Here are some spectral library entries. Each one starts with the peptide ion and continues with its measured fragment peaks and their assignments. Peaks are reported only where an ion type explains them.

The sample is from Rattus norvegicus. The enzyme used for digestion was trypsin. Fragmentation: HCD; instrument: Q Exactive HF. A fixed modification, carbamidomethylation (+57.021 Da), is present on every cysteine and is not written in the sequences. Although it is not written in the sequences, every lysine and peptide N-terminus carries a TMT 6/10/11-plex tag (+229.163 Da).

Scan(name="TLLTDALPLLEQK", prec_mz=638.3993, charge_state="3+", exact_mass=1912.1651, masses=np.array([102.056,230.170,324.229,376.276,444.303,478.806,487.307,504.336,557.387,633.377,746.466,773.463,844.501,956.598,957.584]), heights=np.array([75,263,95,1000,77,94,86,314,111,364,243,359,587,304,545]), annotation=["immonium E","tag ion","internal LPL","y1","b2","y6++","y2-NH3","y2","b3","y3","y4","b5","b6","y6","b7"])
Probability: 0.99

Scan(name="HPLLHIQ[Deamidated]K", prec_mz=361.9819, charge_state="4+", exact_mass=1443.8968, masses=np.array([110.072,184.119,223.155,230.171,251.150,339.235,360.235,367.230,376.276,378.234,414.260,461.290,487.309,505.320,577.366,618.403,690.451]), heights=np.array([1000,129,107,529,97,121,52,412,411,168,57,64,94,532,113,162,235]), annotation=["immonium H","b1++","internal LH-CO","tag ion","internal LH","a1","y7+++","b1","y1","y4++","b5++","internal PLLH","y2-H2O","y2","b3","y3","b4"])
Probability: 0.99

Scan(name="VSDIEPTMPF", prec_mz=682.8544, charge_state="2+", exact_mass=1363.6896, masses=np.array([102.056,104.053,120.081,171.113,181.097,199.108,230.171,243.134,263.139,329.239,394.181,531.298,644.383,745.434,773.426,943.537,953.513,971.525,1074.573,1084.550,1102.570]), heights=np.array([57,172,67,40,105,51,138,25,1000,48,43,215,147,51,495,45,137,233,78,33,87]), annotation=["immonium E","immonium M","immonium F","internal PT-CO","internal PT-H2O","internal PT","tag ion","internal IE","y2","b1","y3","b3","b4","a5","b5","a7","b7-H2O","b7","a8","b8-H2O","b8"])
Probability: 0.99

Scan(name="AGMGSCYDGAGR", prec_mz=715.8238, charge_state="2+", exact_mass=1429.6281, masses=np.array([112.087,136.076,158.093,175.119,215.114,230.170,273.212,301.207,343.173,358.229,360.199,461.274,489.270,546.288,633.324,706.812,707.299,793.348,942.369,956.412,1071.446,1073.423,1128.454,1130.437,1199.501,1256.511]), heights=np.array([51,74,93,226,97,278,85,133,37,67,1000,32,82,47,49,80,70,76,84,45,437,73,56,119,52,61]), annotation=["immonium R-NH3","immonium Y","y1-NH3","y1","y2-NH3","tag ion","a1","b1","y4-NH3","b2","y4","a3","b3","b4","b5","precursor-H2O++","precursor-NH3++","b6","y9","b7","b8","y10","b9","y11","b10","b11"])
Probability: 0.99